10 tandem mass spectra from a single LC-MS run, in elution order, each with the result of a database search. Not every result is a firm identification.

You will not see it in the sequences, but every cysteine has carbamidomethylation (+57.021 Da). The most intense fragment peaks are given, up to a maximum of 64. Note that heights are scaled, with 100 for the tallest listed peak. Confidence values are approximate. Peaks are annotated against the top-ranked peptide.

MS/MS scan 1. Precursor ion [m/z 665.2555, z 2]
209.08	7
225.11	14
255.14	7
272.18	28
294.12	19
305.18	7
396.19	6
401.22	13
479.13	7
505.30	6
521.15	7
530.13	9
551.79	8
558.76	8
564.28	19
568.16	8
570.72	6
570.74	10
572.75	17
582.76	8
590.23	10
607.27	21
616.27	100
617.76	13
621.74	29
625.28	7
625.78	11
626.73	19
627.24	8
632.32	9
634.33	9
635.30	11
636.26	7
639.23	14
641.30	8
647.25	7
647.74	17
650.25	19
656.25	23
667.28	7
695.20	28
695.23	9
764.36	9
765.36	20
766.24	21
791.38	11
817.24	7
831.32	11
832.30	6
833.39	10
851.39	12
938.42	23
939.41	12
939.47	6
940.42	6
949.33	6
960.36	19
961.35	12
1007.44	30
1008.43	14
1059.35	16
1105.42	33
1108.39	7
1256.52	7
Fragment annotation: 272.18: y2, 401.22: y3, 564.28: y4, 635.30: y5, 764.36: y6, 851.39: y7, 938.42: y8, 1105.42: y9, 621.74: y10^2+, 479.13: b4, 695.20: b6, 766.24: b7, 255.14: y2-NH3, 833.39: y7-H2O, 1007.44: y9-H3PO4, 572.75: y10-H3PO4^2+, 294.12: b3-H3PO4, 831.32: b8-H3PO4, 960.36: b9-H3PO4, 616.27: prec-H3PO4^2+, 656.25: prec-H2O^2+
Rank 1: SHS[Phospho]SSEAYEPR
Conf.: good
Mods: phosphorylation on S3
Chemical formula: C51H77N16O24P
Precursor error: -5.2 ppm
Intensity explained: 52%
Protein: Protein AHNAK2 (AHNAK2, Q8IVF2)
Location: 278-288
Residues whose order the peaks leave open: P10-R11

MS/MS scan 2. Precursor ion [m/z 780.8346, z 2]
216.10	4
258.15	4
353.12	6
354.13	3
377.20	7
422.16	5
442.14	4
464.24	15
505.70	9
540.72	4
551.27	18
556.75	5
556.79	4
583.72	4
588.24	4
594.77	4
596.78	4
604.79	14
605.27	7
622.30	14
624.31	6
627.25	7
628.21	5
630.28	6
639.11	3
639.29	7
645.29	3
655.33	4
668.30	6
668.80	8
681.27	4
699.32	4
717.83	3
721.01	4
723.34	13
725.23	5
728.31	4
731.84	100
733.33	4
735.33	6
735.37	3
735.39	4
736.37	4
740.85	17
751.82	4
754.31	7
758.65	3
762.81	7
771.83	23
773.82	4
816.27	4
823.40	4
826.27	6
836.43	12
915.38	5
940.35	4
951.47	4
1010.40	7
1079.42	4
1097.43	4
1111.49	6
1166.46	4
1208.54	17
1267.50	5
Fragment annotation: 377.20: y3, 464.24: y4, 551.27: y5, 622.30: y6, 735.39: y7, 836.43: y8, 951.47: y9, 1111.49: y10, 1208.54: y11, 604.79: y11^2+, 353.12: b3, 725.23: b6, 826.27: b7, 1010.40: b9, 505.70: b9^2+, 1097.43: b10, 258.15: y2-H2O, 605.27: y6-NH3, 639.29: y12-H3PO4^2+, 627.25: b6-H3PO4, 728.31: b7-H3PO4, 1079.42: b10-H2O, 540.72: b10-NH3^2+, 1166.46: b11-H2O, 583.72: b11-H2O^2+, 1267.50: b12-H2O, 731.84: prec-H3PO4^2+, 771.83: prec-H2O^2+
Rank 1: KGS[Phospho]PCDTLASSTEK
Conf.: firm
Mods: phosphorylation on S3
Chemical formula: C59H102N17O28PS
Precursor error: +0.5 ppm
Intensity explained: 64%
Protein: Nuclear receptor coactivator 1 (NCOA1, Q15788)
Location: 20-33
Residues whose order the peaks leave open: K1-S3, T12-K14

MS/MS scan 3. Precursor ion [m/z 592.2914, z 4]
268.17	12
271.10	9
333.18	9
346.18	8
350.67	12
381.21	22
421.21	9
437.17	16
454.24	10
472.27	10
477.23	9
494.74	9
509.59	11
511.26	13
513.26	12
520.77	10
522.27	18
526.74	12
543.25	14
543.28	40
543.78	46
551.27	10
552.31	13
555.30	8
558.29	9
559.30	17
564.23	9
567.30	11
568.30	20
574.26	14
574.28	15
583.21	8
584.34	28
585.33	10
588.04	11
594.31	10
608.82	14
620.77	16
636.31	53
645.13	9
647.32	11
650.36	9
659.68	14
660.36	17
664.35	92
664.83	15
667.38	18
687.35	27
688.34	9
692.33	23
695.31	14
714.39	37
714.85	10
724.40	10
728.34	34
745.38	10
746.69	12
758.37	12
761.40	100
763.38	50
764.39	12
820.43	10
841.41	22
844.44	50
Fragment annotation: 567.30: y5, 664.35: y6, 761.40: y7, 381.21: y7^2+, 714.85: y13^2+, 763.38: y14^2+, 692.33: y19^3+, 746.69: y20^3+, 728.34: b6, 841.41: b7, 421.21: b7^2+, 647.32: y6-NH3, 844.44: y8-H3PO4, 714.39: y14-H3PO4^2+, 574.26: b5-NH3, 511.26: b9-H2O^2+, 568.30: b10-NH3^2+, 588.04: prec-NH3^4+, 437.17: PDSH internal
Rank 1: KYPDSHLPTLGSKT[Phospho]PPASPHR
Conf.: fair
Alternatives: KYPDSHLPTLGS[Phospho]KTPPASPHR (speculative)
Same sequence; the site is what is uncertain.
Protein: Sickle tail protein homolog (KIAA1217, Q5T5P2)
Location: 457-477

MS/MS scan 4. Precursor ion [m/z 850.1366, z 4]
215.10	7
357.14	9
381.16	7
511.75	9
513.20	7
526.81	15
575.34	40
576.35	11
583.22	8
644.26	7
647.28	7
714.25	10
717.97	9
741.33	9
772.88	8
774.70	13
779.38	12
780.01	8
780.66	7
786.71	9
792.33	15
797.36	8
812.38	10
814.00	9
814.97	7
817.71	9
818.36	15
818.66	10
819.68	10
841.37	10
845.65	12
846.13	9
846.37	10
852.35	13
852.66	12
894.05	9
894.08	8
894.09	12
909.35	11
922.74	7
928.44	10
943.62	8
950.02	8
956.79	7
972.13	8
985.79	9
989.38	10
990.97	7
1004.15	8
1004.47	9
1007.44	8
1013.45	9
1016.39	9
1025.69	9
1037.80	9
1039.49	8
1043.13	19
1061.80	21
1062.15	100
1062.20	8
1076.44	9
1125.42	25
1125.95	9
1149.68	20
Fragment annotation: 526.81: y10^2+, 1149.68: y11, 575.34: y11^2+, 1004.47: y30^3+, 1061.80: y32^3+, 215.10: b2, 922.74: b28^3+, 513.20: b6-H2O, 845.65: prec-H2O^4+
Rank 1: DVGDGSSTSSAGSGGS[Phospho]PDHHHHVPPPLLPPGPHK
Conf.: speculative
Alternatives: DVGDGS[Phospho]STSSAGSGGSPDHHHHVPPPLLPPGPHK (speculative); DVGDGSSTSS[Phospho]AGSGGSPDHHHHVPPPLLPPGPHK (speculative); DVGDGSSTS[Phospho]SAGSGGSPDHHHHVPPPLLPPGPHK (speculative)
Same sequence; the site is what is uncertain.

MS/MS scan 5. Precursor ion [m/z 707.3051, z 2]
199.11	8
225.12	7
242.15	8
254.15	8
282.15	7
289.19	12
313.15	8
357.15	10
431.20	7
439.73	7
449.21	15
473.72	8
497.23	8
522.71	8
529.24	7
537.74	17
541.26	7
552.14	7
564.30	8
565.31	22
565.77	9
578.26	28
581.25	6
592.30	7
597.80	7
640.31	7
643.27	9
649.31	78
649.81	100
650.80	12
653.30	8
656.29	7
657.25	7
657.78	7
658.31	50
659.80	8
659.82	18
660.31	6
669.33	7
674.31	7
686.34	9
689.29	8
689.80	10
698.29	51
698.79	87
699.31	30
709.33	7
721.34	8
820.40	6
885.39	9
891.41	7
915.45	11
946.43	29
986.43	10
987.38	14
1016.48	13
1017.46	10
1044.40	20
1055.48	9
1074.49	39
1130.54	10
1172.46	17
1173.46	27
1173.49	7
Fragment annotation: 289.19: y3, 449.21: y4, 578.26: y5, 820.40: y7, 987.38: y8, 1044.40: y9, 522.71: y9^2+, 1172.46: y11, 643.27: y12^2+, 242.15: b2, 946.43: y9-H3PO4, 473.72: y9-H3PO4^2+, 1017.46: y10-H3PO4, 1074.49: y11-H3PO4, 537.74: y11-H3PO4^2+, 225.12: b2-NH3, 282.15: b3-NH3, 689.29: b7-H2O, 658.31: prec-H3PO4^2+, 698.29: prec-H2O^2+, 698.79: prec-NH3^2+
Rank 1: QLGAGS[Phospho]IEECAAK
Conf.: firm
Mods: phosphorylation on S6
Chemical formula: C54H93N16O24PS
Precursor error: -3.6 ppm
Intensity explained: 44%
Protein: Plasminogen (PLG, P00747)
Location: 40-52
Residues whose order the peaks leave open: G3-A4, I7-E8, A11-K13

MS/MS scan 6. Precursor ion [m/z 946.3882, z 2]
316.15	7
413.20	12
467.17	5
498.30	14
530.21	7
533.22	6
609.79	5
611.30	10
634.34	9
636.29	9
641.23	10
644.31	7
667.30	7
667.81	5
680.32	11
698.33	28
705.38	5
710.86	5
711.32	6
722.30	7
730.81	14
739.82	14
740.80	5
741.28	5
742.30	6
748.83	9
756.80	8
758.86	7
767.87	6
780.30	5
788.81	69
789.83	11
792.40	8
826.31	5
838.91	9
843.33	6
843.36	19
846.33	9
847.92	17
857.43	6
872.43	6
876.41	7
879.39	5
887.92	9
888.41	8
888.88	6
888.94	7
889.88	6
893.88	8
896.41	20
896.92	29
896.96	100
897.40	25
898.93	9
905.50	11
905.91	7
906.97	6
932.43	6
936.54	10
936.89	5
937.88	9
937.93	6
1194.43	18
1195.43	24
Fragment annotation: 634.34: y6, 705.38: y7, 792.40: y8, 905.50: y9, 897.40: prec-H3PO4^2+, 937.88: prec-NH3^2+
Rank 1: GTNSSDS[Phospho]EELSAGESITK
Conf.: speculative
Alternatives: GTNSS[Phospho]DSEELSAGESITK (speculative); GTNS[Phospho]SDSEELSAGESITK (speculative)
Same sequence; the site is what is uncertain.

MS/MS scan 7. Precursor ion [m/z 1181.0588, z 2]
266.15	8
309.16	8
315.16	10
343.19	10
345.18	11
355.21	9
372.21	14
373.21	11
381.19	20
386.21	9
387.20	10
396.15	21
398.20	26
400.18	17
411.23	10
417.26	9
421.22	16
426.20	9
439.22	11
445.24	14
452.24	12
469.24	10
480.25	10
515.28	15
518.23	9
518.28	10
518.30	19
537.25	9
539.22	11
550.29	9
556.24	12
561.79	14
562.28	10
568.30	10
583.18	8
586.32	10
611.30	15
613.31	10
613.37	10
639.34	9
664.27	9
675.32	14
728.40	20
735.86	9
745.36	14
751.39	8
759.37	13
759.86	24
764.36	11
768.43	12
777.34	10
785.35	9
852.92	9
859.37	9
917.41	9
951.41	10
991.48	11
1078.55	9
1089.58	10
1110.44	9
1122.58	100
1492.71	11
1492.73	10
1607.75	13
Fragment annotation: 518.30: y4, 768.43: y6, 1122.58: y9, 373.21: b4, 515.28: b6, 586.32: b7, 728.40: b9, 613.37: y5-H2O, 568.30: b7-H2O, 639.34: b8-H2O, 480.25: QHLT internal
Rank 1: VTTAAAAAATS[Phospho]QDPEQHLTELR
Conf.: fair
Alternatives: VTTAAAAAAT[Phospho]SQDPEQHLTELR (speculative)
Same sequence; the site is what is uncertain.
Protein: COP9 signalosome complex subunit 7a (COPS7A, Q9UBW8)
Location: 222-243

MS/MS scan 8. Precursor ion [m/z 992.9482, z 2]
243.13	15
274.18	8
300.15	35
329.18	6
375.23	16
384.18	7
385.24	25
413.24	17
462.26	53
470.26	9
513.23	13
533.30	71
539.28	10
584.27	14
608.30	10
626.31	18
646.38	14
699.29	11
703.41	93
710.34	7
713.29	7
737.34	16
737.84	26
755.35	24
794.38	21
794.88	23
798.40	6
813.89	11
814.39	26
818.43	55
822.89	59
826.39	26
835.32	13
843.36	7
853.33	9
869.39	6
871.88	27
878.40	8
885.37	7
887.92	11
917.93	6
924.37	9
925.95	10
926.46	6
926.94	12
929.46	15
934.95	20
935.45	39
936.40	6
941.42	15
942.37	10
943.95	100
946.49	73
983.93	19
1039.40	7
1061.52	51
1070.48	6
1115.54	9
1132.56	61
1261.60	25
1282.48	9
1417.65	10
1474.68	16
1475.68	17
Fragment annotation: 274.18: y2, 375.23: y3, 462.26: y4, 533.30: y5, 646.38: y6, 703.41: y7, 818.43: y8, 946.49: y9, 1061.52: y10, 1132.56: y11, 1261.60: y12, 843.36: y16^2+, 871.88: y17^2+, 936.40: y18^2+, 243.13: b2, 300.15: b3, 413.24: b4, 470.26: b5, 853.33: b8, 924.37: b9, 1039.40: b10, 1282.48: b12, 929.46: y9-NH3, 1417.65: y14-H3PO4, 737.84: y15-H3PO4^2+, 794.38: y16-H3PO4^2+, 822.89: y17-H3PO4^2+, 539.28: b6-H3PO4, 626.31: b7-H3PO4, 755.35: b8-H3PO4, 835.32: b8-H2O, 826.39: b9-H3PO4, 941.42: b10-H3PO4, 385.24: a4, 943.95: prec-H3PO4^2+, 983.93: prec-H2O^2+, 329.18: GLAS internal, 794.88: y16-H3PO4^2+ 13C
Rank 1: LEGLGS[Phospho]SEADQDGLASTVR
Conf.: fair
Alternatives: LEGLGSS[Phospho]EADQDGLASTVR (speculative)
Same sequence; the site is what is uncertain.
Protein: Cytoskeleton-associated protein 4 (CKAP4, Q07065)
Location: 455-473

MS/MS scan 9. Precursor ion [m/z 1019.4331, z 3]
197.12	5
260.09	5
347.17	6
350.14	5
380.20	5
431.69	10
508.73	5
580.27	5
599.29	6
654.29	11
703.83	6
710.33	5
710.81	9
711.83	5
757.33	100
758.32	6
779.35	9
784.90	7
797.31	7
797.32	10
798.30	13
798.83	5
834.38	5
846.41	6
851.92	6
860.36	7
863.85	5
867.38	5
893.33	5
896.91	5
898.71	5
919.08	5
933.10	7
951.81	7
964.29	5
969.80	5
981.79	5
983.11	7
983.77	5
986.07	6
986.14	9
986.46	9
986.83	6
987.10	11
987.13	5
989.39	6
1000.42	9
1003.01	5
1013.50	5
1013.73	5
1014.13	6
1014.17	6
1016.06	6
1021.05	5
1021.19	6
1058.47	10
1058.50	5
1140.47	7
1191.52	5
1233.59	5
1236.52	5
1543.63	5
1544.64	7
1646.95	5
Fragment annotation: 860.36: y7, 1058.47: y9, 580.27: y10^2+, 757.33: y13^2+, 779.35: b7, 1543.63: b14, 896.91: y16-H3PO4^2+, 260.09: SGD internal, 654.29: PPCTPT internal, 1544.64: b14 13C
Rank 1: YSLADQTSGDQS[Phospho]PLPPCTPTPPCAEMR
Conf.: tentative

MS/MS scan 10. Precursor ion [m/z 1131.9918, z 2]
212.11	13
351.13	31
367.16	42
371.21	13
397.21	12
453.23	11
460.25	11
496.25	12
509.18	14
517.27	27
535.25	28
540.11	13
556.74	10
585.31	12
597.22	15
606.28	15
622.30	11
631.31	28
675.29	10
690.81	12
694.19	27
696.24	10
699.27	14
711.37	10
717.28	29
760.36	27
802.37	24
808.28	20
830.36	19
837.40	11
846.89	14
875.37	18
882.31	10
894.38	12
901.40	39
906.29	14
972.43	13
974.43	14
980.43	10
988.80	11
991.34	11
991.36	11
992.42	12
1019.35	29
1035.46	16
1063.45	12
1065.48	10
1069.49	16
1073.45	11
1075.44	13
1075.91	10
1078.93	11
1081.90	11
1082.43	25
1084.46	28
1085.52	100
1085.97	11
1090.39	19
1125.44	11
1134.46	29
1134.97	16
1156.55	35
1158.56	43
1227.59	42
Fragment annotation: 460.25: y4, 517.27: y5, 631.31: y6, 760.36: y7, 875.37: y8, 1085.52: y10, 1156.55: y11, 1227.59: y12, 808.28: b7, 367.16: b4-NH3, 694.19: b6-NH3, 1019.35: b9-NH3, 1090.39: b10-NH3, 397.21: PDLA internal, 540.11: CS[Phospho]PD internal
Rank 1: QPGTCS[Phospho]PDLAAPLDENGAVDR
Conf.: good
Mods: phosphorylation on S6
Chemical formula: C89H144N27O38PS
Precursor error: +2.9 ppm
Intensity explained: 37%
Protein: Zinc finger protein 217 (ZNF217, O75362)
Location: 416-436
Residues whose order the peaks leave open: Q1-P7, D8-L9, P12-L13, A18-R21

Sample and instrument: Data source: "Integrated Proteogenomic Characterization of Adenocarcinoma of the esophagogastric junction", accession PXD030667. Taxonomy: Homo sapiens. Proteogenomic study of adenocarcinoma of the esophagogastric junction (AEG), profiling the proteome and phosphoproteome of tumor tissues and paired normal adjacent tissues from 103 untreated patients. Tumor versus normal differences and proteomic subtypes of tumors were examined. The proteins underwent trypsin digestion. The instrument in this experiment was autoflex.